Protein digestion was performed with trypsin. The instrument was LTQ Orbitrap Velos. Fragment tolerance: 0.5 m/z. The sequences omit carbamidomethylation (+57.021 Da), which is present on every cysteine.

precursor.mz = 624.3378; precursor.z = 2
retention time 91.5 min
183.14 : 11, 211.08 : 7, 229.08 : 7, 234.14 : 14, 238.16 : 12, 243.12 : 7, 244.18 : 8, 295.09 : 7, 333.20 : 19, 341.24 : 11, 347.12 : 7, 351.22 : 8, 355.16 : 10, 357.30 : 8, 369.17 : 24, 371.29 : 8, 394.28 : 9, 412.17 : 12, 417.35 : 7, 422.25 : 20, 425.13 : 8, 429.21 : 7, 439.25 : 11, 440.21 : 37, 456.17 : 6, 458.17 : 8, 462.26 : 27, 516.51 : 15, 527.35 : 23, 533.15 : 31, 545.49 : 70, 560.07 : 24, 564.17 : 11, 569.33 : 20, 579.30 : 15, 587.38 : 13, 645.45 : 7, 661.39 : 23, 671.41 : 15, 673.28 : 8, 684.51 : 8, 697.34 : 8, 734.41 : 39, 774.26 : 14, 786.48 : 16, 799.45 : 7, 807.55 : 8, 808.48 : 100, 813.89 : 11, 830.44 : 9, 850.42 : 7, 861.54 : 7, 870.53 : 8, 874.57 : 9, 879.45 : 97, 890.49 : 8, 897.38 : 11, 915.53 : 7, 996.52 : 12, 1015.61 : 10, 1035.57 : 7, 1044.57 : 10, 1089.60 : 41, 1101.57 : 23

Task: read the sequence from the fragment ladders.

The 2+ precursor ion, m/z 624.3378, has neutral mass 1246.661 Da.

y-ion series, C-terminus onward, starting at 19.018 (water plus a proton):
y2 234.14: +215.12 = maybe K/Q + S, or N + T; order not shown
y3 333.20: +99.06 = V
y4 462.26: +129.06 = E
y5 533.15: +70.89 = A
y6 661.39: +128.24 = K/Q
y7 808.48: +147.09 = F
y8 879.45: +70.97 = A
y10 1089.60: +210.15 = maybe L/I + P; order not shown
Remaining mass between the last y ion and MH+: 158.07 = maybe A + S, or G + T; order not shown

b series, N-terminal end first, starting from the mass of a proton (1.007):
b 369.17: +368.16 = residues left unassigned
b 440.21: +71.04 = A
b 587.38: +147.17 = F
b 786.48: +199.10 = maybe A + K/Q; order not shown
b 915.53: +129.05 = E
b 1101.57: +186.04 = maybe W, or A + D, or E + G, or S + V; order not shown
Interval from the last b ion to the full peptide (MH+ less H2O): 128.09 = K/Q

Joining the ladders at b 1101.57 and y 234.14: 87.03 = S

From these steps alone: {158.07}{210.15}AF(K/Q)AEVS(K/Q).

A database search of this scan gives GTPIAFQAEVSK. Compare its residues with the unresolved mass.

GT weighs 158.069, for the gap of 158.07.
PI weighs 210.137, for the gap of 210.15.
Its calculated mass is 1246.656 Da, and the precursor gives 1246.661.

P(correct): 99%
Explained peaks: y2 234.14 | y3 333.20 | y4 462.26 | y5 533.15 | y6 661.39 | y7 808.48 | y8 879.45 | y10 1089.60 | y10^2 545.49 | b4 369.17 | b5 440.21 | b6 587.38 | b8 786.48 | b9 915.53 | b11 1101.57 | y8-H2O 861.54 | b3-H2O 238.16 | b4-H2O 351.22 | b5-H2O 422.25 | b6-H2O 569.33 | b7-H2O 697.34 | b9-H2O 897.38 | b10-H2O 996.52 | a4 341.24 | a5 412.17